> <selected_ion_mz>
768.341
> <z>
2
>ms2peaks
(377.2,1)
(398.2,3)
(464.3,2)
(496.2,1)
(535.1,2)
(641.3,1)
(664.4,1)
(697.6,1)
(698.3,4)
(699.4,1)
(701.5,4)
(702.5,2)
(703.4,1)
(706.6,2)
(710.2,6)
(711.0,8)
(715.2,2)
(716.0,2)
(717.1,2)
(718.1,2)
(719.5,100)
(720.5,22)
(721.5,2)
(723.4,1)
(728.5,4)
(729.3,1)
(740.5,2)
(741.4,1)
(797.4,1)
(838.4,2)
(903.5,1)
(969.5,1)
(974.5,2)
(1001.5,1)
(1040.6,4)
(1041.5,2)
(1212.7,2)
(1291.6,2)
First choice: RS(+79.97)GDATAVYASTEK
Assignment confidence: 0.99
Modified residues: phosphorylation on S2
Elemental formula: C60H99N18O27P
Theoretical neutral mass: 1534.6665 Da
Bond coverage: 4 of 13
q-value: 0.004
Measured neutral mass: 1534.667 Da
Ion assignments: 377.2 is y(3), 464.3 is y(4), 698.3 is y(6), 1040.6 is y(10), 838.4 is b(8), 398.2 is b(4)-H3PO4, 641.3 is b(7)-H3PO4, 740.5 is b(8)-H3PO4, 903.5 is b(9)-H3PO4, 974.5 is b(10)-H3PO4, 1291.6 is b(13)-H3PO4, 719.5 is prec-H3PO4 2+, 699.4 is y(6) 13C, 741.4 is b(8)-H3PO4 13C, 1041.5 is y(10) 13C

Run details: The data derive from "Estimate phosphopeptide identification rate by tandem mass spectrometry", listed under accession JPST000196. The sample derives from Arabidopsis thaliana. Sample conditions: material: whole cell extract phosphopeptides; treatment: in vitro kinase reaction with SnRK2.6; extract: phosphopeptide enrichment; atp label: 16O4-ATP and 18O4-ATP reactions mixed. Enzymatic digestion was performed using trypsin. The instrument used was LTQ Orbitrap Velos. Expect fragment mass errors of up to 0.5 m/z.